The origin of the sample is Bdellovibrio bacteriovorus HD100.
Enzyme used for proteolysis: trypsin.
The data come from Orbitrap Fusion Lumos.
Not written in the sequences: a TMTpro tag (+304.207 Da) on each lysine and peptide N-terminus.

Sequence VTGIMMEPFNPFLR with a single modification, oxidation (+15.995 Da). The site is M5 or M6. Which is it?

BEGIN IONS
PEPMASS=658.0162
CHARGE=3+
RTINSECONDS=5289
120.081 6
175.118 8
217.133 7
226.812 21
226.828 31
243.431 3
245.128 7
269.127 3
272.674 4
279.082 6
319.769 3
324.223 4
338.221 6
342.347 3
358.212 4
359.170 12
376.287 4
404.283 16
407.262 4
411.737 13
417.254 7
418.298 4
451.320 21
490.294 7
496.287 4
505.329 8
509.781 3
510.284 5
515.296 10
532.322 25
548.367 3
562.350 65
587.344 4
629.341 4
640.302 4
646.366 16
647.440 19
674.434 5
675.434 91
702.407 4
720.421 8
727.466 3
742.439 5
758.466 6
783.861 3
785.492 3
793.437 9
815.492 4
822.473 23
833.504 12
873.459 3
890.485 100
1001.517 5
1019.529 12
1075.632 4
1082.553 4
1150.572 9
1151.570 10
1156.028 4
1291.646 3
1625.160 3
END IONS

The modification must be on M5, not on M6, to fit b5 at 822.473 and y9 at 1150.572. It is on M5, making the peptide VTGIM[Oxidation]MEPFNPFLR.

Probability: 0.99
Matched peaks:
mz,ion
175.118,y1
532.322,y4
646.366,y5
793.437,y6
890.485,y7
1019.529,y8
1150.572,y9
404.283,b1
505.329,b2
562.350,b3
675.434,b4
822.473,b5
1082.553,b7
515.296,y4-NH3
629.341,y5-NH3
873.459,y7-NH3
1001.517,y8-H2O
640.302,y10-H2O++
376.287,a1
647.440,a4
217.133,int(PF-CO)
245.128,int(PF)
279.082,int(M[Oxidation]M)
358.212,int(PFL)
359.170,int(PFN)
120.081,immonium F
1151.570,y9 isotope